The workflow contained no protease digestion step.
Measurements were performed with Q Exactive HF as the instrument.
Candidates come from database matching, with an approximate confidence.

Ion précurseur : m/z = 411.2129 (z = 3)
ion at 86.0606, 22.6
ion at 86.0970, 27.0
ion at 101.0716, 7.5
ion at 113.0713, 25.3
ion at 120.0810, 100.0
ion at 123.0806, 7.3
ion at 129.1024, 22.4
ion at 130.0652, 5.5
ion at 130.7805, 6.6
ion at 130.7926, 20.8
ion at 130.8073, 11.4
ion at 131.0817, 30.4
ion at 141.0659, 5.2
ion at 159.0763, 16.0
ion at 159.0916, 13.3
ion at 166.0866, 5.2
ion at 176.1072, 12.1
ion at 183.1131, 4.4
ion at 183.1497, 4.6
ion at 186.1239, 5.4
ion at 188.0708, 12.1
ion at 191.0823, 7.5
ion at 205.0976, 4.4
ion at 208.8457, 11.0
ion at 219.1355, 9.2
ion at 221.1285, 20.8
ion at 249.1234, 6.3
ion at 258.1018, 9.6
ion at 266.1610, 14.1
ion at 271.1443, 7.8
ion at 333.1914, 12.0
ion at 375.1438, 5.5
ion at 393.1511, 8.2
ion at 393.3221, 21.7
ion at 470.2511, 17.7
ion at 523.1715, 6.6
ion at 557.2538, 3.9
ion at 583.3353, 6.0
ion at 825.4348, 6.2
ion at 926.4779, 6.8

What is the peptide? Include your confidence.
GTFTNQIHKW
Posterior probability: 0.99

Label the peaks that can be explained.
86.0970 (immonium L/I); 101.0716 (immonium Q); 120.0810 (immonium F); 131.0817 (a2); 141.0659 (b2-H2O); 159.0763 (b2); 159.0916 (immonium W); 205.0976 (y1); 221.1285 (int. TF-CO); 249.1234 (int. TF); 266.1610 (int. HK); 333.1914 (y2); 470.2511 (y3); 583.3353 (y4); 825.4348 (y6); 926.4779 (y7)

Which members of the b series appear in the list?
b2.

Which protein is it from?
Plasmanylethanolamine desaturase 1 (PEDS1, A5PLL7), residues 179 to 188.